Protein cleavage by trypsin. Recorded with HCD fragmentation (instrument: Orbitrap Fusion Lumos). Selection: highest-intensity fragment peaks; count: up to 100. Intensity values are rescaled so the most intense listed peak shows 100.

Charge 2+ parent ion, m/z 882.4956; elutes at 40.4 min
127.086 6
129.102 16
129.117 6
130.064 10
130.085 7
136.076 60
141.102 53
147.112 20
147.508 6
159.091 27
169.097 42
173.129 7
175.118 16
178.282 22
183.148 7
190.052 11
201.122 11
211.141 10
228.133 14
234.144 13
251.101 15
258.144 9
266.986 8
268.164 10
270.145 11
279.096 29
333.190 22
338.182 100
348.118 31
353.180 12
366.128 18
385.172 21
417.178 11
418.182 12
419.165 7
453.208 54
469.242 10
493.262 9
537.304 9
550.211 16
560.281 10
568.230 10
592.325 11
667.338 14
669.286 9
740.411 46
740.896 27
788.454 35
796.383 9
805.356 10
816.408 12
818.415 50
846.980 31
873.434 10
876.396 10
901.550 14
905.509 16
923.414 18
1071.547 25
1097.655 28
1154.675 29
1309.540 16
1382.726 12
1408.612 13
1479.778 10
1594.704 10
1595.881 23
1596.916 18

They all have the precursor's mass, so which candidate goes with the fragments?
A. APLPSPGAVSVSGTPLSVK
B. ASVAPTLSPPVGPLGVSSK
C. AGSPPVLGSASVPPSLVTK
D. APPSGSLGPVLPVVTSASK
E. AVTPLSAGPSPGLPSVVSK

Answer: D

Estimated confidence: 99%
Fragment annotation: 147.112: y1 | 234.144: y2 | 493.262: y5 | 592.325: y6 | 788.454: y8 | 901.550: y9 | 1097.655: y11 | 1154.675: y12 | 1595.881: y17 | 846.980: y18 2+ | 169.097: b2 | 353.180: b4 | 667.338: b8 | 129.102: y1-H2O | 130.085: y1-NH3 | 141.102: a2 | 258.144: int GSL | 268.164: int LGP